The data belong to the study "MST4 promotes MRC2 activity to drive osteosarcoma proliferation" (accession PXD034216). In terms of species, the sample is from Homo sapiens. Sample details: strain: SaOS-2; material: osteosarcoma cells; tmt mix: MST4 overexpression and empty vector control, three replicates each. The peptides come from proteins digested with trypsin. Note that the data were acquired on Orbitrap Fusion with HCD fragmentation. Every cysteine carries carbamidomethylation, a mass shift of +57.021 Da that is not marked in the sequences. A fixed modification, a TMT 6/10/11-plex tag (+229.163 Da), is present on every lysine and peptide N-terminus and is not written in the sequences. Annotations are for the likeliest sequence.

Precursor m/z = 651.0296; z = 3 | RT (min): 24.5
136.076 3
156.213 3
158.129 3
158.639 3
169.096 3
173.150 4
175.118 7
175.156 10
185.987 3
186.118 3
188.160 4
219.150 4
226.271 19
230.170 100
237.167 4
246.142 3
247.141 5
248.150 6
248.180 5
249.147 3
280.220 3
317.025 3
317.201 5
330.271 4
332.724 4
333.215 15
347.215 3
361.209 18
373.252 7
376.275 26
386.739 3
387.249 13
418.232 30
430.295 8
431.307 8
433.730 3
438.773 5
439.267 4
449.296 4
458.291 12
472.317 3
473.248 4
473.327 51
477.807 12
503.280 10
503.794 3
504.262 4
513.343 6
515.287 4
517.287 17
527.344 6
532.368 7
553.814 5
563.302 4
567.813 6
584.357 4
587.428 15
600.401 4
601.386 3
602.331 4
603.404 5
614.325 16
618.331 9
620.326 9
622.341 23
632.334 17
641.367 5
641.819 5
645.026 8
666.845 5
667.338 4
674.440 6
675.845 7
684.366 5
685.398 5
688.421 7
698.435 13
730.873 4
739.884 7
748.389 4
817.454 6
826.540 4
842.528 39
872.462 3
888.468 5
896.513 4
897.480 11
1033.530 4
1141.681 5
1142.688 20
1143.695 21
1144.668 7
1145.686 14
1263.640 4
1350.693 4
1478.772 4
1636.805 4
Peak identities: 230.17 (whole tag), 473.33 (y2+), 376.28 (y1+), 632.33 (b7++), 517.29 (b5++), 587.43 (b1+), 387.25 (b3++), 645.03 (p-H2O+++), 688.42 (y4+), 739.88 (b9++), 675.85 (b8++), 567.81 (b6++), 817.45 (y5+), 666.85 (b8-H2O++), 237.17 (y2++), 584.36 (y3-NH3+), 1350.69 (b8+), 730.87 (b9-H2O++), 667.34 (b8-NH3++), 601.39 (y3+)
Peptide: KGEMETESQPK
Estimated probability: 0.99
PTMs: only the fixed ones
Theoretical neutral mass: 1950.0701 Da
Cleavages seen: 8 of 10
Protein match: PABIR family member 2 (PABIR2, Q7Z309)
Residues: 167-177
Observed mass: 1950.067 Da
Residues the ladder does not order: G2-E3, M4-E5